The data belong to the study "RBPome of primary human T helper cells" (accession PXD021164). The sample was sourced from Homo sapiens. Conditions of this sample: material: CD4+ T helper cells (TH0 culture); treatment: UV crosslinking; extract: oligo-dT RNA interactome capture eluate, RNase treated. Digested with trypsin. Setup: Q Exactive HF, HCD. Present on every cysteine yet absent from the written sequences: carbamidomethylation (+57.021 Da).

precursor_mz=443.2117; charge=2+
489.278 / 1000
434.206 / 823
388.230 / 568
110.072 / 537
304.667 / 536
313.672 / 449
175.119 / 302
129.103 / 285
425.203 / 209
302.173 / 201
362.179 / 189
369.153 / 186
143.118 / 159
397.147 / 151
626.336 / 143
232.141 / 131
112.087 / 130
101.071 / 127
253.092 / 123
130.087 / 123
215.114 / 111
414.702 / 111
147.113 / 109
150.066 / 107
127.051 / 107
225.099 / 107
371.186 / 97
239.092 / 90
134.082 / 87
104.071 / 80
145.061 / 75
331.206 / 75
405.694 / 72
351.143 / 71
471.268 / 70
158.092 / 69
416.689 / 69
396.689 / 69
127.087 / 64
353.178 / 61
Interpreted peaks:
  175.119 y1
  232.141 y2
  331.206 y3
  388.230 y4
  489.278 y5
  626.336 y6
  313.672 y6++
  371.186 y7++
  414.702 y8++
  145.061 b2
  397.147 b4
  158.092 y1-NH3
  215.114 y2-NH3
  471.268 y5-H2O
  304.667 y6-H2O++
  362.179 y7-H2O++
  405.694 y8-H2O++
  127.051 b2-H2O
  369.153 a4
  434.206 precursor-H2O++
  225.099 DH-CO internal
  253.092 DH internal
  110.072 imm(H)
  112.087 imm(R-NH3)
Ranked matches:
1. GSDHTGVGR [very strong]
Mods: none; Share of listed intensity explained: 76%; Cleavages seen: 8 of 8; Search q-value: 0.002; Taxon: Homo sapiens; Stretches of unproven order: none